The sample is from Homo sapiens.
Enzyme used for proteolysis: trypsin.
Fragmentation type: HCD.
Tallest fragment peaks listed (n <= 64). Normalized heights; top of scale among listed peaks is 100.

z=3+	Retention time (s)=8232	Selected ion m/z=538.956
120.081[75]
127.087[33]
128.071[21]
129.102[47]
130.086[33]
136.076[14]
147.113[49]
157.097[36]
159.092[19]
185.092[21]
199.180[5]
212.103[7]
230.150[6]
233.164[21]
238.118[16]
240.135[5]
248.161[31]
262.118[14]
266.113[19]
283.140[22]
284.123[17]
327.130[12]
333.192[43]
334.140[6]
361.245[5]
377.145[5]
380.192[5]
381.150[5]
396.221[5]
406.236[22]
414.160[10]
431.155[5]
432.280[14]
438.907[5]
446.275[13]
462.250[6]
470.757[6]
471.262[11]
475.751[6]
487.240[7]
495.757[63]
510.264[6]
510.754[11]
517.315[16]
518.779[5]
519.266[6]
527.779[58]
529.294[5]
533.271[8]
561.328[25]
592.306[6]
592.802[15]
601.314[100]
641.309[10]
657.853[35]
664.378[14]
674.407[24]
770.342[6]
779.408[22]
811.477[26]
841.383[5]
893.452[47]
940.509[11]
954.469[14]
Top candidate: (+43.01)-EKLFNEHIEALTK
Probability: 98%
Modifications: carbamylation on the N-terminus
Chemical formula: C72H115N19O23
Monoisotopic mass: 1613.8413 Da
Matched intensity: 47%
Source protein: Transcription elongation regulator 1 (TCERG1, O14776)
Location: 943-955
Order not shown by the fragments: E1-K2, F4-N5
What each peak is: immonium F = 120.081 | y1-H2O = 129.102 | y1-NH3 = 130.086 | y1 = 147.113 | y2-H2O = 230.150 | y2 = 248.161 | FN internal = 262.118 | b2-H2O = 283.140 | b2-NH3 = 284.123 | y3 = 361.245 | EHI internal = 380.192 | NEH internal = 381.150 | b3-H2O = 396.221 | y7^2 = 406.236 | y4 = 432.280 | y11^3 = 438.907 | y8^2 = 470.757 | y9-H2O^2 = 518.779 | y5 = 561.328 | y10-H2O^2 = 592.306 | y10-NH3^2 = 592.802 | y10^2 = 601.314 | y11^2 = 657.853 | y6 = 674.407 | y8 = 940.509